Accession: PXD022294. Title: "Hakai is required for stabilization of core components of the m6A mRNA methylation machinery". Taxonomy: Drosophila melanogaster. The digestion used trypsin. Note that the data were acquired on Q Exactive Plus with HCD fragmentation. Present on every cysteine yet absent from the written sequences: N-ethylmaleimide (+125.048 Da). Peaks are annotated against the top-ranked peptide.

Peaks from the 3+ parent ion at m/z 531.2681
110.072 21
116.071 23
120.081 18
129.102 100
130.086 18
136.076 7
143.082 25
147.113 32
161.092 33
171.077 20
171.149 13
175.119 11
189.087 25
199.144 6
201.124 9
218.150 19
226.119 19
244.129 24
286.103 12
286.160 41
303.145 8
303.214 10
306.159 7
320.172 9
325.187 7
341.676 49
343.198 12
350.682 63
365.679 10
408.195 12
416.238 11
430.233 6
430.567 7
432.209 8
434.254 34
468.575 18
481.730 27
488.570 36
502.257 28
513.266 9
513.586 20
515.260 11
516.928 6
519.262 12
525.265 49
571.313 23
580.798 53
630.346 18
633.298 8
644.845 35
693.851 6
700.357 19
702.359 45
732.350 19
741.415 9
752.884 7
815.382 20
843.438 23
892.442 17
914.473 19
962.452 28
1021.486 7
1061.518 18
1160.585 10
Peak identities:
y1: 147.113
y2: 303.214
y3: 434.254
y4: 571.313
y4++: 286.160
y5: 700.357
y5++: 350.682
y6: 815.382
y6++: 408.195
y7: 962.452
y7++: 481.730
y8: 1061.518
y9: 1160.585
y9++: 580.798
y10++: 644.845
y10+++: 430.233
y11++: 702.359
y11+++: 468.575
y12++: 752.884
y12+++: 502.257
b2: 189.087
b4: 432.209
b6: 630.346
b8: 892.442
b9: 1021.486
y1-H2O: 129.102
y1-NH3: 130.086
y5-H2O++: 341.676
y11-NH3++: 693.851
b2-H2O: 171.077
b3-H2O: 286.103
b5-H2O: 513.266
a2: 161.092
p-H2O+++: 525.265
internal VV-CO: 171.149
internal VV: 199.144
internal DK: 244.129
internal DKV: 343.198
immonium H: 110.072
immonium F: 120.081
y10+++ 13C: 430.567
Peptide: STDKVVFDEHMRK, confident
Error: +0.0 ppm | Matched intensity: 75% | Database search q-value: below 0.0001 | Precursor neutral mass: 1590.782 Da | Order taken from the database: none
Apparently also in the isolation window: YRPESPLAK (2+, m/z 530.79): y2 218.150, b2 320.172, b5 633.298, y7 741.415, b7 843.438, b8 914.473